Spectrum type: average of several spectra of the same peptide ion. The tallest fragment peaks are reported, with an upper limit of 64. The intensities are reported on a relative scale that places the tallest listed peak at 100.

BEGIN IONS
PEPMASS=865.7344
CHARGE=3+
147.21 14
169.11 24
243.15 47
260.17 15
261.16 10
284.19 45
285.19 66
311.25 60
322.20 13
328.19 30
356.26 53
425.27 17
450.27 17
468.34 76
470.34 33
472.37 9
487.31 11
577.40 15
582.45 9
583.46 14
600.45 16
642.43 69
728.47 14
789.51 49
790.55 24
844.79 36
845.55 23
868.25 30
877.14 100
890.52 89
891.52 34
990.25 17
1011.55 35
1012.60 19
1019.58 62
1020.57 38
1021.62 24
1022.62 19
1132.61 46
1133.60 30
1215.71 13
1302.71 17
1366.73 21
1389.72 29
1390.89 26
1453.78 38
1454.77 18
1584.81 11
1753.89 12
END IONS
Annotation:
  147.21 y1
  284.19 y2
  468.34 y4
  642.43 y6
  789.51 y7
  890.52 y8
  1019.58 y9
  1132.61 y10
  1366.73 y12
  1453.78 y13
  1584.81 y14
  877.14 y16^2
  285.19 b3
  356.26 b4
  600.45 b6
  728.47 b7
  1011.55 b10
  582.45 b6-H2O
  583.46 b6-NH3
  844.79 b16-H2O^2
  450.27 y4-H2O or y12-H2O^3
  790.55 y7 13C
  891.52 y8 13C
  1012.60 b10 13C
  1020.57 y9 13C
  1133.60 y10 13C
  1454.77 y13 13C
Candidates:
- LGNALMQDPAMSSM[Oxidation]LETFSSPSHK 0.90
- LGNALMQDPAM[Oxidation]SSMLETFSSPSHK 0.05
Mods: oxidation on M14; Elemental formula: C109H175N29O38S3; Calculated monoisotopic mass: 2594.1815 Da; Bond coverage: 16 of 23; Order not shown by the fragments: L1-N3, L5-M6, P9-A10, S13-M14, P21-S22

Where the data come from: The sample was obtained from Zea mays. Ions fragmented via HCD. Fragment masses are of low resolution, good to about 0.5 m/z.